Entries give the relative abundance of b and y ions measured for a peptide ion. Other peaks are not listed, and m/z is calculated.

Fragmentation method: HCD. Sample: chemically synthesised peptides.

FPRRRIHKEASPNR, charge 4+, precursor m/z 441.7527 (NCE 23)
(175.119, 13) <y1>
(193.611, 19) <y3^2+>
(237.127, 5) <y4^2+>
(272.646, 5) <y5^2+>
(364.561, 59) <b8^3+>
(386.215, 55) <y3>
(401.214, 14) <y7^2+>
(407.576, 65) <b9^3+>
(431.255, 100) <b10^3+>
(460.265, 100) <b11^3+>
(473.247, 21) <y4>
(482.291, 14) <b7^2+>
(492.616, 5) <b12^3+>
(530.631, 32) <b13^3+>
(544.284, 33) <y5>
(546.339, 16) <b8^2+>
(610.860, 14) <b9^2+>
(673.326, 10) <y6>

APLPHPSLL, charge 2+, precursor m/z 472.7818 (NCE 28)
(132.102, 22) <y1>
(169.097, 49) <b2>
(245.186, 14) <y2>
(282.181, 14) <b3>
(332.218, 3) <y3>
(350.692, 13) <b7^2+>
(379.234, 2) <b4>
(388.737, 3) <y7^2+>
(407.235, 6) <b8^2+>
(429.271, 66) <y4>
(437.263, 79) <y8^2+>
(516.293, 18) <b5>
(566.330, 13) <y5>
(613.346, 1) <b6>
(663.382, 100) <y6>
(700.378, 11) <b7>
(776.466, 52) <y7>
(813.462, 21) <b8>
(873.519, 23) <y8>

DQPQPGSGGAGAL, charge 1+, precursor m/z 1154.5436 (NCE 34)
(132.102, 1) <y1>
(203.139, 1) <y2>
(244.093, 13) <b2>
(260.160, 1) <y3>
(331.198, 1) <y4>
(341.146, 3) <b3>
(388.219, 1) <y5>
(445.241, 2) <y6>
(469.204, 2) <b4>
(532.273, 2) <y7>
(566.257, 1) <b5>
(589.294, 2) <y8>
(623.278, 1) <b6>
(686.347, 100) <y9>
(710.310, 1) <b7>
(767.332, 1) <b8>
(814.405, 1) <y10>
(824.353, 1) <b9>
(895.390, 1) <b10>
(911.458, 9) <y11>
(952.412, 1) <b11>
(1023.449, 1) <b12>

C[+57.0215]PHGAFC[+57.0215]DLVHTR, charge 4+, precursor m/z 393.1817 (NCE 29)
(175.119, 31) <y1>
(198.078, 15) <b3^2+>
(207.116, 29) <y3^2+>
(226.589, 11) <b4^2+>
(256.651, 14) <y4^2+>
(262.108, 5) <b5^2+>
(276.167, 30) <y2>
(300.817, 4) <y7^3+>
(313.193, 15) <y5^2+>
(335.642, 5) <b6^2+>
(349.840, 6) <y8^3+>
(370.706, 27) <y6^2+>
(395.150, 6) <b3>
(413.226, 100) <y3>
(415.657, 3) <b7^2+>
(438.212, 11) <y11^3+>
(450.721, 49) <y7^2+>
(452.171, 9) <b4>
(470.563, 12) <y12^3+>
(473.171, 17) <b8^2+>
(512.294, 53) <y4>
(523.208, 19) <b5>
(524.256, 13) <y8^2+>
(559.774, 3) <y9^2+>
(588.285, 7) <y10^2+>
(625.378, 16) <y5>
(656.814, 5) <y11^2+>
(670.277, 10) <b6>
(740.405, 17) <y6>
(900.436, 7) <y7>
(945.334, 7) <b8>